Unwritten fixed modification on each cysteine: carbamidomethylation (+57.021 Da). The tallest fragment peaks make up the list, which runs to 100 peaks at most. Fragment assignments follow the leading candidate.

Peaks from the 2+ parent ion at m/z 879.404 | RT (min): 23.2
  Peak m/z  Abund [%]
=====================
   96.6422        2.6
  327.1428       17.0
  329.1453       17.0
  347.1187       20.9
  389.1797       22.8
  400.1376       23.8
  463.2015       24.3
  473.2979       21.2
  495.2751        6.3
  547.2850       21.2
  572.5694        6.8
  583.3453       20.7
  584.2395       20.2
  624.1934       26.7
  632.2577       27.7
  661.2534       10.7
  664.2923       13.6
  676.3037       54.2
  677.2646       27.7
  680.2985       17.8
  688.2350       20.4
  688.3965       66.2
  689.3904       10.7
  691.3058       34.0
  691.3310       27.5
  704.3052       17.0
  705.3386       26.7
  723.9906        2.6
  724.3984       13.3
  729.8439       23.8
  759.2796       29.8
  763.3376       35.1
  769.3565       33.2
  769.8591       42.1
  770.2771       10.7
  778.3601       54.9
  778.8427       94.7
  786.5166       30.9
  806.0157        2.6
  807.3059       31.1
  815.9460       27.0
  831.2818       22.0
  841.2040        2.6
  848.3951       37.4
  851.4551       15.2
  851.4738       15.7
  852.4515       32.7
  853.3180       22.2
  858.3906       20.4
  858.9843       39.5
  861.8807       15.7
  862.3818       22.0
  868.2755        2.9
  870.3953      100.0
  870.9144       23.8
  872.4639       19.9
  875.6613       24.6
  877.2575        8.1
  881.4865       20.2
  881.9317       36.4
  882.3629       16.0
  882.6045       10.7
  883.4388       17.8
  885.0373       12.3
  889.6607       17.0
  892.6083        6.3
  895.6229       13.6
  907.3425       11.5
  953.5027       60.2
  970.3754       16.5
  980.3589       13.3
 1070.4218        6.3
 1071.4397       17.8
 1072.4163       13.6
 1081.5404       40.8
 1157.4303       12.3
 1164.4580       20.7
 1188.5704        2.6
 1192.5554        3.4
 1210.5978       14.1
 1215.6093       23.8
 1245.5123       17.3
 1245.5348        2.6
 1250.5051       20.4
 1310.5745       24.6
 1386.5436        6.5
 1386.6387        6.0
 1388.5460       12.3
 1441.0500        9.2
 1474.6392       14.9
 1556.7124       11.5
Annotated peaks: [(473.30, "y4"), (688.40, "y6"), (851.46, "y7"), (1081.54, "y9"), (778.36, "y12^2"), (389.18, "b3"), (677.26, "b5"), (907.34, "b7"), (1070.42, "b8"), (1157.43, "b9"), (1386.54, "b11"), (583.35, "y5-H2O"), (1192.56, "y10-NH3"), (676.30, "y11-H2O^2"), (769.36, "y12-H2O^2"), (769.86, "y12-NH3^2"), (870.40, "precursor-H2O^2")]
Peptide: TTWCQETYSQTKPK
Match confidence: 0.25
Alternatives: -

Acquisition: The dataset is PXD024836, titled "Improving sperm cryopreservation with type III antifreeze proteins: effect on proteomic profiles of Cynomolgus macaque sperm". The sample: organism: Macaca fascicularis; material: sperm. Protease for the digest: trypsin. Acquired on timsTOF Pro.